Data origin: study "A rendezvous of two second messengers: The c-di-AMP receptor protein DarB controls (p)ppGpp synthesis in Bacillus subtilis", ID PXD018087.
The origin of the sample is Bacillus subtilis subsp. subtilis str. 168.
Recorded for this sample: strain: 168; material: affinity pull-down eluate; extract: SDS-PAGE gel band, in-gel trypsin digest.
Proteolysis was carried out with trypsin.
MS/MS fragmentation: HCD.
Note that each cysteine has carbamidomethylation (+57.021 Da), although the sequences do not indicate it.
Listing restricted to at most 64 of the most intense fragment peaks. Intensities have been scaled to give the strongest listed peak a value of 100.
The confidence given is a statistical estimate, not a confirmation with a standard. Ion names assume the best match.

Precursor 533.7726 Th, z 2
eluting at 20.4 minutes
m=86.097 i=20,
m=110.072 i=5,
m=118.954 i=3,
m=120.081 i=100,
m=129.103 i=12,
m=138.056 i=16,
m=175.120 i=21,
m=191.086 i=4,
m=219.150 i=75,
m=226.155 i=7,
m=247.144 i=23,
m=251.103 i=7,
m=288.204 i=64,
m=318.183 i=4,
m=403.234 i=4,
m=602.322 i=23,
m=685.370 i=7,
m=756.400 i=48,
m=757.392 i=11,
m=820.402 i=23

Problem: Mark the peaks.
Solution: y1 = 175.120, y2 = 288.204, y3 = 403.234, y5 = 602.322, y7 = 820.402, b2 = 247.144, b3 = 318.183, y6-CH4SO = 685.370, y7-CH4SO = 756.400, a2 = 219.150, immonium L/I = 86.097, immonium F = 120.081

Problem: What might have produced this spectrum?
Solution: FVAM(ox)AQDIR, 99%

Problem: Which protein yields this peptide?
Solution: GTP pyrophosphokinase (relA, O54408), residues 128 to 136.

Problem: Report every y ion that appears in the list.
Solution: y1, y2, y3, y5 and y7.

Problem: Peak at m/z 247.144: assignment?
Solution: m/z 247.144 corresponds to b2, i.e. the first 2 residues (FV), charge 1+.